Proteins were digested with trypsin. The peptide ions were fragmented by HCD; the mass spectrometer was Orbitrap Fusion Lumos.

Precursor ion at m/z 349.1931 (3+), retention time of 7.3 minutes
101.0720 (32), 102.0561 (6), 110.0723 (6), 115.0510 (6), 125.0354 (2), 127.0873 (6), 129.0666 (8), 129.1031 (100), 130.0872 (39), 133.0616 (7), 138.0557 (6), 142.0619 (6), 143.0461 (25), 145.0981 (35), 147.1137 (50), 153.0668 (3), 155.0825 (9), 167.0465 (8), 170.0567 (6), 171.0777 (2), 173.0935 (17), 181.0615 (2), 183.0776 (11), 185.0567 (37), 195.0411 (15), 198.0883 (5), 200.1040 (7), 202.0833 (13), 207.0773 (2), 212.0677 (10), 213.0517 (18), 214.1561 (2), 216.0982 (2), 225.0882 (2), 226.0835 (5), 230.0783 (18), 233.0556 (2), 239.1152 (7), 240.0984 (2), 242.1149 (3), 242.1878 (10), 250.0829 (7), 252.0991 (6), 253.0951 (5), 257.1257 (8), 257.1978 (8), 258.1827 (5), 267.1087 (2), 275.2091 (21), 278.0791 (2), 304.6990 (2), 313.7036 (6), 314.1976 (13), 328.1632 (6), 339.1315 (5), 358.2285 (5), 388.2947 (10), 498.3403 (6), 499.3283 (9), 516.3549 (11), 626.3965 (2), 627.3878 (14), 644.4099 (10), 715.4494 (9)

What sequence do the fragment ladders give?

The precursor appears at m/z 349.1931 with charge 3+; its neutral mass is 1044.557 Da.

We read the y series from the C-terminus, starting from water plus a proton (19.018):
y1 147.1137: +128.0959 = K
y2 275.2091: +128.0954 = K
y3 388.2947: +113.0856 = L/I
y4 516.3549: +128.0602 = Q
y5 644.4099: +128.0550 = Q
y6 715.4494: +71.0395 = A
Taking the last y ion from MH+ leaves 330.12 = residues not identified by this step

From these steps alone: {330.12}AQQLKK. Any L could be I.

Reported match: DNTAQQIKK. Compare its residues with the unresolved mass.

DNT accounts for the 330.12 gap (calc. 330.118).
Its calculated mass is 1044.556 Da, and the precursor gives 1044.557.

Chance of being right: 99%
Annotation: y1-H2O (129.10), y1 (147.11), y1-NH3 (130.09), immonium Q (101.07), y2 (275.21), b2-NH3 (213.05), b2 (230.08), y5-NH3 (627.39), a2 (202.08), y5-NH3(2+) (314.20), y4 (516.35), y5 (644.41), b2-H2O (212.07), y3 (388.29), y4-NH3 (499.33), y6 (715.45), y2-H2O (257.20), y4-H2O (498.34), internal AQQ (328.16), y6(2+) (358.23), y2-NH3 (258.18)